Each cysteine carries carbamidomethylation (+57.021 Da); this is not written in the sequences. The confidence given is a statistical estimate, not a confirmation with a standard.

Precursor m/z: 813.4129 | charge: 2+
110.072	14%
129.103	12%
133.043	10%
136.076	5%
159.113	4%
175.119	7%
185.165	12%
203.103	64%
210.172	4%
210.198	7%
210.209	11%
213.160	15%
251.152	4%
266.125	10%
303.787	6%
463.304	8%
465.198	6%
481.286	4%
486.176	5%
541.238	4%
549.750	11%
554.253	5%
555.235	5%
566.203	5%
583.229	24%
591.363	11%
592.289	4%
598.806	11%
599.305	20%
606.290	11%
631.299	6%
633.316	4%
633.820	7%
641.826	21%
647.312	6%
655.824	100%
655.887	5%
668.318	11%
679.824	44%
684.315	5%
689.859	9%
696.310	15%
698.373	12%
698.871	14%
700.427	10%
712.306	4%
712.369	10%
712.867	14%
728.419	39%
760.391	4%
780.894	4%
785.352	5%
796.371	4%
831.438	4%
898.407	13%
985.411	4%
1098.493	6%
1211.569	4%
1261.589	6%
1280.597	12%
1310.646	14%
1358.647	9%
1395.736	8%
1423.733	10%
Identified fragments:
110.072 → imm(H)
133.043 → imm(C(cam))
185.165 → a2
203.103 → y2
213.160 → b2
251.152 → internal LH
266.125 → internal HQ
463.304 → b4
486.176 → internal PCNN
583.229 → internal PPCNN
591.363 → b5
598.806 → b10++
647.312 → b11-NH3++
655.824 → b11++
700.427 → a6
712.369 → b12++
712.867 → b12++ 13C
728.419 → b6
898.407 → y8
1310.646 → b11
1395.736 → a12
1423.733 → b12
Best candidate: VILHQHPPCNNIPS
Match confidence: firm
PTMs: only the fixed ones
Molecular formula: C71H112N22O20S
Bond coverage: 7 of 13
Protein match: Failed axon connections homolog (LOC116292858, A0A6P8HM51)
Observed mass: 1624.811 Da
Termini: one end was not made by the enzyme
Order not fixed by the main ion series: V1-I2, L3-H4, P7-N10, P13-S14

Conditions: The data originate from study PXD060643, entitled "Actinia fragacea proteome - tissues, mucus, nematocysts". Organism: Actinia fragacea. Digestion of the proteins employed trypsin. Setup: Q Exactive HF, HCD.